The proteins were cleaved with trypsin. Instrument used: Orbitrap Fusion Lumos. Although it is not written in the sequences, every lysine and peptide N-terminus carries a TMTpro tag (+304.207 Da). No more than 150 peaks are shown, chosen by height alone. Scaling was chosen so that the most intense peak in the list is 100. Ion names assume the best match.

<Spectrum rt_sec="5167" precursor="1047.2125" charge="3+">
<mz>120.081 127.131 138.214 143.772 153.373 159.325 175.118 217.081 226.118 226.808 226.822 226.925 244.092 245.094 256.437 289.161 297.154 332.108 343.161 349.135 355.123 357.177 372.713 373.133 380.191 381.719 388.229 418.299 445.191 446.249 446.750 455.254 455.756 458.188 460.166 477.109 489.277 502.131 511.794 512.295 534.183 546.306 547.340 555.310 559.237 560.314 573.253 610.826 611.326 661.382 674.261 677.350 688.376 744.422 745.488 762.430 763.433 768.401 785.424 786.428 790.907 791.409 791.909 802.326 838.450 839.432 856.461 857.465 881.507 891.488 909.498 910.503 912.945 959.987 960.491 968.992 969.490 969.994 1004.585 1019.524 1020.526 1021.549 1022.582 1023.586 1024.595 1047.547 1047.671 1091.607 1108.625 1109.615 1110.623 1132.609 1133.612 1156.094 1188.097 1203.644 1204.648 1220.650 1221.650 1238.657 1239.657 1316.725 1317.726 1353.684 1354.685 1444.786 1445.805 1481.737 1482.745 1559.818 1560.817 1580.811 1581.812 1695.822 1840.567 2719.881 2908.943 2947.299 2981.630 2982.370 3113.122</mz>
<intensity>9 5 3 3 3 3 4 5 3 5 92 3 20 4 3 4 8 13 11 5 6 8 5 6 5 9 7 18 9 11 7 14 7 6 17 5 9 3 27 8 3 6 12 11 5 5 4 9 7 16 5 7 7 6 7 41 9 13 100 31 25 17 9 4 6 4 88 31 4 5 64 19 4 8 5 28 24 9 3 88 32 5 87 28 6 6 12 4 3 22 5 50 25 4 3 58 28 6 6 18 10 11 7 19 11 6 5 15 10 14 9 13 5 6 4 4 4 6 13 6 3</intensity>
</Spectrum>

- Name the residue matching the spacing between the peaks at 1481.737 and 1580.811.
  The spacing comes out at 99.074. That corresponds to valine (V), residue mass 99.068.

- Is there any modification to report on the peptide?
  No, none.

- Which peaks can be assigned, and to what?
  y1+ (175.118) | y2+ (289.161) | y3+ (388.229) | y4+ (489.277) | y5+ (560.314) | y6+ (688.376) | y7+ (785.424) | y8+ (856.461) | y9+ (1019.524) | y10+ (1132.609) | y11+ (1203.644) | y12+ (1316.725) | y13+ (1444.786) | y14+ (1559.818) | b1+ (418.299) | b2+ (547.340) | b3+ (661.382) | b4+ (762.430) | b5+ (909.498) | b6+ (1022.582) | b7+ (1109.615) | b8+ (1238.657) | b9+ (1353.684) | b10+ (1481.737) | b11+ (1580.811) | b12+ (1695.822) | y7-NH3+ (768.401) | y8-H2O+ (838.450) | y8-NH3+ (839.432) | b4-H2O+ (744.422) | b5-H2O+ (891.488) | b7-H2O+ (1091.607) | b8-H2O+ (1220.650) | a5+ (881.507) | int(SE) (217.081) | int(PQ) (226.118) | int(EN) (244.092) | int(APQ) (297.154) | int(SED) (332.108) | int(DQV) (343.161) | int(EDQ-H2O) (355.123) | int(DQL) (357.177) | int(EDQ) (373.133) | int(LSED) (445.191) | int(DQVD) (458.188) | int(SEDQ) (460.166) | immonium F (120.081) | reporter ion (127.131) | int(EN) isotope (245.094) | b4+ isotope (763.433) | y7+ isotope (786.428) | y8+ isotope (857.465) | b5+ isotope (910.503) | y9+ isotope (1020.526) | b6+ isotope (1023.586) | b6+ 2nd isotope (1024.595) | b7+ isotope (1110.623) | y10+ isotope (1133.612) | y11+ isotope (1204.648) | b8-H2O+ isotope (1221.650) | b8+ isotope (1239.657) | y12+ isotope (1317.726) | b9+ isotope (1354.685) | b10+ isotope (1482.745) | y14+ isotope (1560.817) | b11+ isotope (1581.812)

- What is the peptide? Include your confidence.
  #1 IENTFLSEDQVDQLALYAPQATVNR 99%

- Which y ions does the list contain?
  y1, y2, y3, y4, y5, y6, y7, y8, y9, y10, y11, y12, y13 and y14.

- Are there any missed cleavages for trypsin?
  It has none.

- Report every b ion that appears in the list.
  b1, b2, b3, b4, b5, b6, b7, b8, b9, b10, b11 and b12.